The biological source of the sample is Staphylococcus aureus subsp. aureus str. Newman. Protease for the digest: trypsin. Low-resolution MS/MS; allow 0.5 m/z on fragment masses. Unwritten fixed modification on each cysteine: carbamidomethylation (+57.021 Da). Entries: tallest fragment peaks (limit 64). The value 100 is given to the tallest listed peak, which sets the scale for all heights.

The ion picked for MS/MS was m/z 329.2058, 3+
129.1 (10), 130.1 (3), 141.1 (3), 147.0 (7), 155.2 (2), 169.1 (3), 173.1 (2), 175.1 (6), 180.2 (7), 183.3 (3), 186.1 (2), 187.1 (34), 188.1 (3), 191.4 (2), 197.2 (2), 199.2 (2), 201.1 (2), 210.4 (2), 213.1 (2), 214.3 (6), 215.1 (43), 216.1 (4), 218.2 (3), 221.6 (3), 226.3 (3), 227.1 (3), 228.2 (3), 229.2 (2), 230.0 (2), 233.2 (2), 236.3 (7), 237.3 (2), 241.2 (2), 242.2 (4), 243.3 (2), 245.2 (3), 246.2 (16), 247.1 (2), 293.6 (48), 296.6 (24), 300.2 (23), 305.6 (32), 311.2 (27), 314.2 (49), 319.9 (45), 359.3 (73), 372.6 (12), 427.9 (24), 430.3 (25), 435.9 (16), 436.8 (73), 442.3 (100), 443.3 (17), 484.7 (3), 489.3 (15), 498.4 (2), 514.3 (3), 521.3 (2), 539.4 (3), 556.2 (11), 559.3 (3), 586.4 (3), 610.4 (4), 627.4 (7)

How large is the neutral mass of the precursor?
(m/z − 1.00728) × 3 = 984.596 Da.

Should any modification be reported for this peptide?
No, none.

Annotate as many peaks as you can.
m/z 147.0: y1 +K
m/z 246.2: y2 +V
m/z 359.3: y3 +L
m/z 430.3: y4 +A
m/z 559.3: y5 +E
m/z 372.6: y7^2 +AN
m/z 436.8: y8^2 +K
m/z 242.2: b2 +IK
m/z 556.2: b5 +ANE
m/z 627.4: b6 +A
m/z 314.2: b6^2
m/z 129.1: y1-H2O
m/z 228.2: y2-H2O
m/z 427.9: y8-H2O^2

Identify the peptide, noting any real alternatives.
IKANEALVK - 0.99

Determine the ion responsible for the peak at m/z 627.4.
The peak at m/z 627.4 is b6: the first 6 residues (IKANEA), charge 1+.

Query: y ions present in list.
y1, y2, y3, y4, y5, y7 and y8.

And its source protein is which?
Pyruvate oxidase (poxB, A0A0H3KIX5), residues 4 to 12.